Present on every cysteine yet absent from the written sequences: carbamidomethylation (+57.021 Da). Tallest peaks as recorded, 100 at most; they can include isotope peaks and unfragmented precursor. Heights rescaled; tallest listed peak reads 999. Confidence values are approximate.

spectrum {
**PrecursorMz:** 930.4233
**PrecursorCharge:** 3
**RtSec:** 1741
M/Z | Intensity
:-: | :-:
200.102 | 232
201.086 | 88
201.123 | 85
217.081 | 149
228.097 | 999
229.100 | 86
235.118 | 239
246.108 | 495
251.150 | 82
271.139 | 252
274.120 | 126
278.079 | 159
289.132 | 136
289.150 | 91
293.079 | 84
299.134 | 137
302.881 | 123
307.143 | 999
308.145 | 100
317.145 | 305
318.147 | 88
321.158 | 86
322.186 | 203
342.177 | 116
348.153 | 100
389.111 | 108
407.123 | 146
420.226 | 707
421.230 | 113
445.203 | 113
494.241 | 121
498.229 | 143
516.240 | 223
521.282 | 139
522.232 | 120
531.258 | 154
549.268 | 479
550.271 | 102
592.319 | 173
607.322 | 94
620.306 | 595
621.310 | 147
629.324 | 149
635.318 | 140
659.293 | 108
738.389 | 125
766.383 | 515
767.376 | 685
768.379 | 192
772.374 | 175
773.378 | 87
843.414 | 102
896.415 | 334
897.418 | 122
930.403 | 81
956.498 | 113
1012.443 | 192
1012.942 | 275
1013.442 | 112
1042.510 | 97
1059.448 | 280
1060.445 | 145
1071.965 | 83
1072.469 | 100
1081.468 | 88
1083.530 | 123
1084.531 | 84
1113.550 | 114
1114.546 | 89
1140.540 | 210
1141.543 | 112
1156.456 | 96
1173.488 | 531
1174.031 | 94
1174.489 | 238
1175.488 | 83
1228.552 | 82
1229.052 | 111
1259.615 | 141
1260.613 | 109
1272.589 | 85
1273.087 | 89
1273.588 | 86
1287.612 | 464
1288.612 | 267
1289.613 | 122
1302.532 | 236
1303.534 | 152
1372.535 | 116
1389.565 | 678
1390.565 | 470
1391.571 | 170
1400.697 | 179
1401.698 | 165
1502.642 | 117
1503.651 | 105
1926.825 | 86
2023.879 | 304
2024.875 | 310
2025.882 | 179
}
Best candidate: SSAAQAIHPGYGFLSENM[+31.9898]EFAELCK
Probability: 0.90
Calculated mass: 2788.2473 Da
Backbone bonds with an ion: 19 of 24
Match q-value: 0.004
From protein: Methylcrotonoyl-CoA carboxylase subunit alpha, mitochondrial (Mccc1, Q99MR8)
Location: 115-139
Organism: Mus musculus
Labelled peaks: y2 at 307.143, y3 at 420.226, y4 at 549.268, y5 at 620.306, y6 at 767.376, y7 at 896.415, y8 at 1059.448, y9 at 1173.488, y10 at 1302.532, y11 at 1389.565, y12 at 1502.642, y16 at 1926.825, y17 at 2023.879, y17 2+ at 1012.443, y22 2+ at 1272.589, b3 at 246.108, b4 at 317.145, b5 at 445.203, b6 at 516.240, b7 at 629.324, b8 at 766.383, b12 at 1140.540, b13 at 1287.612, b14 at 1400.697, y2-H2O at 289.132, y4-H2O at 531.258, y9-NH3 at 1156.456, y11-NH3 at 1372.535, y18-H2O 2+ at 1071.965, y21-NH3 2+ at 1228.552, b3-H2O at 228.097, b4-H2O at 299.134, b6-H2O at 498.229, a4 at 289.150, a8 at 738.389, a13 at 1259.615, internal-AQ at 200.102, internal-AE at 201.086, internal-LS at 201.123, internal-SE at 217.081, internal-HP at 235.118, internal-IH at 251.150, internal-AAQ at 271.139, internal-LC at 274.120, internal-NM[+31.9898] at 278.079, internal-M[+31.9898]E at 293.079, internal-PGY at 318.147, internal-AIH at 322.186, internal-AAQA at 342.177, internal-EFA at 348.153, internal-ENM[+31.9898]-H2O at 389.111, internal-ENM[+31.9898] at 407.123, internal-PGYGF at 522.232, internal-PGYGFL at 635.318, b3-H2O isotope at 229.100, y2 isotope at 308.145, y3 isotope at 421.230, y4 isotope at 550.271, y5 isotope at 621.310, y6 isotope at 768.379, y7 isotope at 897.418, y17 2+ isotope at 1012.942, y17 2+ 2nd isotope at 1013.442, y8 isotope at 1060.445, y18-H2O 2+ isotope at 1072.469, b12 isotope at 1141.543, y9 isotope at 1174.489, y9 2nd isotope at 1175.488, y21-NH3 2+ isotope at 1229.052, a13 isotope at 1260.613, y22 2+ isotope at 1273.087, y22 2+ 2nd isotope at 1273.588, b13 isotope at 1288.612, b13 2nd isotope at 1289.613, y10 isotope at 1303.534, y11 isotope at 1390.565, y11 2nd isotope at 1391.571, b14 isotope at 1401.698, y12 isotope at 1503.651, y17 isotope at 2024.875, y17 2nd isotope at 2025.882

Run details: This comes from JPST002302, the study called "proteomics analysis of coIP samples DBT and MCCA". Taxon: Mus musculus. Sample details: genotype: wild type; treatment: anti-MCCA antibody pull-down. Proteins were subjected to digestion with trypsin. Instrument used: Q Exactive. Fragmentation used: HCD.